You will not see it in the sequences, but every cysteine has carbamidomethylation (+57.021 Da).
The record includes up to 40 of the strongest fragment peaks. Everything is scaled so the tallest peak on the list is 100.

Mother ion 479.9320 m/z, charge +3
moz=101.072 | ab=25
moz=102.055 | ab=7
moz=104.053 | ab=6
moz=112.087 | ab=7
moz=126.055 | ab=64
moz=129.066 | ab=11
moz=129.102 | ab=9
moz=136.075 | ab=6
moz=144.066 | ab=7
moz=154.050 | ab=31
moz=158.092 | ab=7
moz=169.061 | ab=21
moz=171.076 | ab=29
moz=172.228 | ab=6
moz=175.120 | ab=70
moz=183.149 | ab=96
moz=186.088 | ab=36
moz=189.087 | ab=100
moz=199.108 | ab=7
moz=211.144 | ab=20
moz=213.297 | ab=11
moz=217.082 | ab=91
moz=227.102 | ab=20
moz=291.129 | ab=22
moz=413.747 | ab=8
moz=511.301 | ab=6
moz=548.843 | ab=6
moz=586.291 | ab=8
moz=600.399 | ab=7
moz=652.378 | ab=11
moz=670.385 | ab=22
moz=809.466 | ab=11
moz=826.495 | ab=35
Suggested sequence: SEGQPIPEVGLRR 90%
Formula: C61H104N20O20
Theoretical neutral mass: 1436.7736 Da
Error: +0.4 ppm
Intensity explained: 46%
Precursor neutral mass: 1436.774 Da
Order not fixed by the main ion series: S1-E2, G3-I6, P7-E8, V9-R12
Fragment matches: a2 at 189.087 | b2 at 217.082 | y1 at 175.120 | y7 at 826.495 | imm(Q) at 101.072 | y7-NH3 at 809.466 | PEVGLR internal at 652.378 | y7^2 at 413.747 | imm(E) at 102.055 | y5 at 600.399 | y1-NH3 at 158.092 | imm(R-NH3) at 112.087

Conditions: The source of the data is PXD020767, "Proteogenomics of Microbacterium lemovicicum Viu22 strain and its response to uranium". The biological material was derived from Microbacterium sp. LEw-1055. Conditions of this sample: strain: Viu22. Protein cleavage by trypsin. Instrument used: Q Exactive HF.